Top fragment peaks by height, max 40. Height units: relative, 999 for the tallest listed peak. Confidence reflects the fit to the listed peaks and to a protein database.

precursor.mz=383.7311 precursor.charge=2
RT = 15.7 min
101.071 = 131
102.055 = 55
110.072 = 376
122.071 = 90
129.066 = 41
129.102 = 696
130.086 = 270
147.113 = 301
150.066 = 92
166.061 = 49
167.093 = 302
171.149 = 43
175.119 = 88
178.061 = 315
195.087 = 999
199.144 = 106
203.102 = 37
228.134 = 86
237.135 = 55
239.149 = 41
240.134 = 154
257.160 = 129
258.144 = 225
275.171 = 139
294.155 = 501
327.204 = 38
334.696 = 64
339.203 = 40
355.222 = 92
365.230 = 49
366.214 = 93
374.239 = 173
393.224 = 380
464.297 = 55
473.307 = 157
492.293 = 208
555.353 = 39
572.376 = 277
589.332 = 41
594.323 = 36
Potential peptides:
  GHVVVQK, near certain
Modifications: none; Formula: C34H59N11O9; Precursor mass error: -2.7 ppm; Share of listed intensity explained: 83%; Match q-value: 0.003; Precursor neutral mass: 765.448 Da; Cleavage: one end was not made by the enzyme; Order not shown by the fragments: none
Annotation:
101.071 = 131 imm. Q
102.055 = 55 none
110.072 = 376 imm. H
122.071 = 90 none
129.066 = 41 none
129.102 = 696 y1-H2O
130.086 = 270 y1-NH3
147.113 = 301 y1
150.066 = 92 none
166.061 = 49 none
167.093 = 302 a2
171.149 = 43 int(VV-CO)
175.119 = 88 none
178.061 = 315 none
195.087 = 999 b2
199.144 = 106 int(VV)
203.102 = 37 none
228.134 = 86 int(VQ)
237.135 = 55 int(HV)
239.149 = 41 none
240.134 = 154 none
257.160 = 129 y2-H2O
258.144 = 225 y2-NH3
275.171 = 139 y2
294.155 = 501 b3
327.204 = 38 int(VVQ)
334.696 = 64 none
339.203 = 40 none
355.222 = 92 y6++
365.230 = 49 a4
366.214 = 93 none
374.239 = 173 y3
393.224 = 380 b4
464.297 = 55 a5
473.307 = 157 y4
492.293 = 208 b5
555.353 = 39 y5-NH3
572.376 = 277 y5
589.332 = 41 none
594.323 = 36 none

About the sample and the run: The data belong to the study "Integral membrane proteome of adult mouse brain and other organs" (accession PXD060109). The sample under study is from Mus musculus. Conditions of this sample: genotype: wild type; material: forebrain; extract: integral membrane fraction (carbonate-extracted); time: adult. The enzyme used for digestion was trypsin.